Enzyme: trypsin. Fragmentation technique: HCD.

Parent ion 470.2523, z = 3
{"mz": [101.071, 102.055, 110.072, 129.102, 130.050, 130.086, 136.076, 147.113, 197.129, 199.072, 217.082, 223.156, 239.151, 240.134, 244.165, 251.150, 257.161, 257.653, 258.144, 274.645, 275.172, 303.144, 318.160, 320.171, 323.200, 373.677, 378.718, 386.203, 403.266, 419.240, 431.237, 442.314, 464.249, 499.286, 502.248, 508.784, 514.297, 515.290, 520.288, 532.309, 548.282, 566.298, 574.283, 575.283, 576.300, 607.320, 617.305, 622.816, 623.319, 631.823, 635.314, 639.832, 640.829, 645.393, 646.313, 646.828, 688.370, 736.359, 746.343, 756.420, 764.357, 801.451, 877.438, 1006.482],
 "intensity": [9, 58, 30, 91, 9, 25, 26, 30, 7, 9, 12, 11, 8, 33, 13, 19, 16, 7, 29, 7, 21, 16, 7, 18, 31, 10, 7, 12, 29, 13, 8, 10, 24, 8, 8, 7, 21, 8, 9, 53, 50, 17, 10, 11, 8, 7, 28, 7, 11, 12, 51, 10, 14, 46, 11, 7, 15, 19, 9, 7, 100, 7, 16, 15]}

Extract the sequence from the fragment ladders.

Neutral precursor mass: 1407.735 Da, from m/z 470.2523 at charge 3+.

We read the y series from the C-terminus, starting from water plus a proton (19.018):
y1 147.113: +128.095 = K
y2 275.172: +128.059 = Q
y3 403.266: +128.094 = K
y4 532.309: +129.043 = E
y5 645.393: +113.084 = L/I
End of the y ladder to MH+: 763.35 = a stretch that the mass alone does not identify

Here is the b series, read from the N-terminus and starting from a proton (1.007):
b2 320.171: +319.164 = a gap that fits R + Y (order open)
b3 419.240: +99.069 = V
b4 548.282: +129.042 = E
b5 635.314: +87.032 = S
b6 764.357: +129.043 = E
b7 877.438: +113.081 = L/I
b8 1006.482: +129.044 = E
How far from the last b ion to MH+ minus water? 384.25 = a stretch that the mass alone does not identify

That gives (319.164 Da)VESELEKQK; these steps do not settle the rest. Each L may be isoleucine.

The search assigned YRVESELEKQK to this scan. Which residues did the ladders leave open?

YR accounts for the 319.164 gap (calc. 319.164).
Calculated mass 1407.736 Da; observed 1407.735 Da.

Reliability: 99%
Peak assignments: {"b6": 764.357, "y1-18": 129.102, "imm E": 102.055, "y4": 532.309, "b5": 635.314, "b4": 548.282, "y5": 645.393, "y5^2": 323.200, "y1": 147.113, "y2-17": 258.144, "y3": 403.266, "b5-18": 617.305, "imm Y": 136.076, "y1-17": 130.086, "precursor-18^3": 464.249, "y2": 275.172, "y4-18": 514.297, "a6": 736.359, "b2": 320.171, "b7": 877.438, "b2-17": 303.144, "y2-18": 257.161, "b8": 1006.482, "b3": 419.240, "internal EKQ": 386.203, "b10^2": 631.823, "internal ES": 217.082, "b6-18^2": 373.677, "imm Q": 101.071, "a4": 520.288, "internal ES-18": 199.072, "b6-18": 746.343, "internal LEKQ": 499.286, "y7^2": 431.237, "b5^2": 318.160, "y4-18^2": 257.653, "y6-18": 756.420, "b4^2": 274.645, "b10-18^2": 622.816, "a5": 607.320, "y6-18^2": 378.718}